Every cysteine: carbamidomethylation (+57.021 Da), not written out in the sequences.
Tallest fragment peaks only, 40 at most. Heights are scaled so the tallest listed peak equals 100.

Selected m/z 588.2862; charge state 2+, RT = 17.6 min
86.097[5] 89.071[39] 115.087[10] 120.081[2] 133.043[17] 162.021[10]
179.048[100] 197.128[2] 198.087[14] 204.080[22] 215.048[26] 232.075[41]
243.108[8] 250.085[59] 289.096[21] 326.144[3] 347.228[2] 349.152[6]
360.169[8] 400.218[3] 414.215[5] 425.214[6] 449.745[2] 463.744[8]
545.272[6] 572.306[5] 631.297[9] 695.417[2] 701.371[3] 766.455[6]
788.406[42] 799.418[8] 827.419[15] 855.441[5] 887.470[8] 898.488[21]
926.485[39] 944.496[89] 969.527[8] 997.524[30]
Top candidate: ACGVSRPVVAC
Conf.: high
Competing matches: none
PTMs: only the fixed ones | Calculated monoisotopic mass: 1174.5587 Da | Mass error: -0.7 ppm | Backbone bonds with an ion: 8 of 10 | Measured neutral mass: 1174.558 Da | Cleavage: one end was not made by the enzyme | Residues the ladder does not order: A1-C2, P7-V8
Annotated peaks:
133.043  imm. C(cam)
179.048  y1
197.128  int PV
204.080  a2
232.075  b2
250.085  y2
289.096  b3
349.152  y3
414.215  b8^2+
463.744  b9^2+
545.272  y5
631.297  b6
701.371  y6
788.406  y7
799.418  a8
827.419  b8
887.470  y8
898.488  a9
926.485  b9
944.496  y9
969.527  a10
997.524  b10

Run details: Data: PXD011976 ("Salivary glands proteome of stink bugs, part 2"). Taxon: Nezara viridula. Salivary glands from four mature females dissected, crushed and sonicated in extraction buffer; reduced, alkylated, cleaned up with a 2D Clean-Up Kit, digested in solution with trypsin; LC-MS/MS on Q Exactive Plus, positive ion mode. The peptides result from digestion with trypsin. Spectra from Q Exactive Plus.